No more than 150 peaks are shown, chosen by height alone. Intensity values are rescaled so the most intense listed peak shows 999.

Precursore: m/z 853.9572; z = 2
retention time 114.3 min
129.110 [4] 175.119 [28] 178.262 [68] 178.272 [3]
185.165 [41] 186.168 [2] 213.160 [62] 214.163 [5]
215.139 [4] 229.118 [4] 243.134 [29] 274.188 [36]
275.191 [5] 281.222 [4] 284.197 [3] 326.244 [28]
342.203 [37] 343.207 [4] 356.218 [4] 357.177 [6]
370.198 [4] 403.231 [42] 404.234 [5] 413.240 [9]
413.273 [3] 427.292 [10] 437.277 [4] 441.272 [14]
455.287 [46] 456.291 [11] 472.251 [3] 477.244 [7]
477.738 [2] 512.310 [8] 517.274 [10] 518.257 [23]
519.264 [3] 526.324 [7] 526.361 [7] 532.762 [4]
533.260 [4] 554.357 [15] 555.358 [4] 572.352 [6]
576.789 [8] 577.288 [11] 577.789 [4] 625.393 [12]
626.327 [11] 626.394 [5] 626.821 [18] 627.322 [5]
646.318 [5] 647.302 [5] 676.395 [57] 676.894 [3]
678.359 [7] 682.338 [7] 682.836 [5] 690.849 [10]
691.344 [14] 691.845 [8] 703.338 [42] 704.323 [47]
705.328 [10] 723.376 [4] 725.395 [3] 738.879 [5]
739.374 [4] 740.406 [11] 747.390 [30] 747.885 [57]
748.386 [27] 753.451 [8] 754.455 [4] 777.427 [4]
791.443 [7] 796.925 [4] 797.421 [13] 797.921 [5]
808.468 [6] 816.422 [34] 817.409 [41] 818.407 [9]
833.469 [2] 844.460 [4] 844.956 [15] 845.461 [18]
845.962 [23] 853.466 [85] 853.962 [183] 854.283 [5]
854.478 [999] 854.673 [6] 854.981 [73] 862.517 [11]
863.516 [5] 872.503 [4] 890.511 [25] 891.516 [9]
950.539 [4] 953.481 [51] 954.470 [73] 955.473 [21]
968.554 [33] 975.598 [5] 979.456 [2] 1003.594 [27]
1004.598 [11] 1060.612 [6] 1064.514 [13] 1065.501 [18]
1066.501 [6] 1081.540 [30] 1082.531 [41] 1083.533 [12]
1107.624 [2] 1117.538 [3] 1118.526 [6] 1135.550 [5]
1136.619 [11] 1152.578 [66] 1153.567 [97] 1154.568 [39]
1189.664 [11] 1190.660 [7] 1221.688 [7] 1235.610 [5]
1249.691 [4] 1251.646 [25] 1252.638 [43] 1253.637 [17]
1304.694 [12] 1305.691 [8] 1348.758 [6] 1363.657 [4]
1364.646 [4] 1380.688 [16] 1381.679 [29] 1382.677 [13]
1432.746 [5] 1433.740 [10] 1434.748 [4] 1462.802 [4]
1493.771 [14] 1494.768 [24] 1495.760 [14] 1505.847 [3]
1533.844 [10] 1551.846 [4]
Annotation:
175.119 y1 +R
274.188 y2 +V
403.231 y3 +E
518.257 y4 +N[Deamidated]
647.302 y5 +E
704.323 y6 +G
817.409 y7 +L
954.470 y8 +H
477.738 y8(2+)
1082.531 y9 +Q
1153.567 y10 +A
577.288 y10(2+)
1252.638 y11 +V
626.821 y11(2+)
1381.679 y12 +E
691.344 y12(2+)
1494.768 y13 +L
747.885 y13(2+)
797.421 y14(2+) +V
213.160 b2 +LV
326.244 b3 +L
455.287 b4 +E
554.357 b5 +V
625.393 b6 +A
753.451 b7 +Q
890.511 b8 +H
1003.594 b9 +L
1060.612 b10 +G
1189.664 b11 +E
1304.694 b12 +N[Deamidated]
1433.740 b13 +E
1064.514 y9-18
1065.501 y9-17
532.762 y9-18(2+)
533.260 y9-17(2+)
1135.550 y10-18
1235.610 y11-17
1363.657 y12-18
682.338 y12-18(2+)
738.879 y13-18(2+)
437.277 b4-18
872.503 b8-18
185.165 a2
427.292 a4
526.361 a5
862.517 a8
975.598 a9
844.956 parent-18(2+)
845.461 parent-17(2+)
853.962 parent(2+)
215.139 internal LE-28
229.118 internal EV
243.134 internal LE
342.203 internal VLE
413.240 internal LEVA
441.272 internal VLEV
186.168 a2 isotope
214.163 b2 isotope
275.191 y2 isotope
343.207 internal VLE isotope
404.234 y3 isotope
456.291 b4 isotope
519.264 y4 isotope
555.358 b5 isotope
577.789 y10(2+) isotope
626.394 b6 isotope
627.322 y11(2+) isotope
682.836 y12-18(2+) isotope
691.845 y12(2+) isotope
705.328 y6 isotope
739.374 y13-18(2+) isotope
748.386 y13(2+) isotope
754.455 b7 isotope
797.921 y14(2+) isotope
818.407 y7 isotope
845.962 parent-17(2+) isotope
863.516 a8 isotope
891.516 b8 isotope
955.473 y8 isotope
1004.598 b9 isotope
1066.501 y9-17 isotope
1083.533 y9 isotope
1154.568 y10 isotope
1190.660 b11 isotope
1253.637 y11 isotope
1305.691 b12 isotope
1382.677 y12 isotope
1434.748 b13 isotope
1495.760 y13 isotope
Leading candidate: LVLEVAQHLGEN[Deamidated]EVR (high, 99%)
Modifications: deamidation on N12; Mass error: -0.0 ppm; Bonds covered: 14 of 14; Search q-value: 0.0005; Protein's organism: Rhizobium etli; Order taken from the database: none

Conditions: In terms of species, the sample is from Rhizobium etli CFN 42. Sample details: strain: CFN42; material: free-living cells; setting: free-living culture; time: 6 h growth; medium: minimal medium with ammonium chloride and succinate. Enzymatic digestion was performed using trypsin. Precursors were fragmented using HCD; instrument: LTQ.